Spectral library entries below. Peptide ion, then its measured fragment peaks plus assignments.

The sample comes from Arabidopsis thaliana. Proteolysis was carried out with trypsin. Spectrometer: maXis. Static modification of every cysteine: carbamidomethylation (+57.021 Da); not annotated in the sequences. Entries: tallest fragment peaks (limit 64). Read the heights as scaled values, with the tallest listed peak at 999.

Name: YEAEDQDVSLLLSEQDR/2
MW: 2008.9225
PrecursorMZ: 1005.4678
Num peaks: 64
293.112 165 b2
397.284 143
442.261 170
457.243 105
493.193 267 b4
500.166 133
547.247 135 y4
555.352 140
598.267 115
606.299 136
608.213 120 b5
634.278 999 y5
640.817 135
689.314 113
730.367 154
747.361 973 y6
779.391 144
804.372 111
820.418 295
836.397 127
849.421 110
855.440 194
857.442 109
860.444 610 y7
862.411 147
889.392 110
896.921 105
903.461 127
917.459 140
931.412 109
942.476 184
950.372 165 b8
957.466 113
961.498 172
966.457 156
973.528 170 y8
979.452 188
984.447 138
987.470 127
988.430 135
989.466 137
990.402 133
990.506 105
991.523 136
993.029 368
993.508 135
995.485 202
995.947 143
996.966 440
999.011 148
1007.369 116
1008.031 168
1008.484 314
1008.567 140
1009.471 679
1009.504 619
1060.560 810 y9
1160.627 166
1200.536 109
1204.228 124
1263.565 130 b11
1263.585 123
1275.650 174
1377.653 153
Chance of being right: 99%

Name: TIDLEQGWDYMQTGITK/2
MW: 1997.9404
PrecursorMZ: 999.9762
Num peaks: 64
330.165 375 b3
347.192 166
418.265 156 y4
443.250 216 b4
500.282 248
515.281 999
519.311 190 y5
554.280 253 b5-H2O
572.292 180 b5
602.314 351
604.795 138
613.320 121
619.814 117
647.369 174 y6
669.346 317
682.341 142 b6-H2O
700.351 274 b6
718.881 244
729.350 229
738.341 134
757.369 207 b7
775.422 127
778.412 263 y7
820.441 126
830.397 225
832.449 157
836.469 189
870.457 290
879.467 130
880.953 126
888.131 127
894.011 181
924.981 360
927.507 143
936.005 118
943.463 155
951.027 257
959.440 875
967.003 139
984.027 119
990.961 200
993.533 377
994.521 209
1056.502 344 y9
1057.505 688
1141.546 124
1159.556 640
1230.598 288
1243.581 139
1299.600 811 y11
1314.741 218
1331.763 150
1337.685 213
1409.638 159 y12-H2O
1427.661 401 y12
1436.754 134
1458.683 388
1470.780 196
1488.793 735
1549.836 115
1557.700 116
1572.774 184
1670.798 137
1784.813 142 y15
Chance of being right: 99%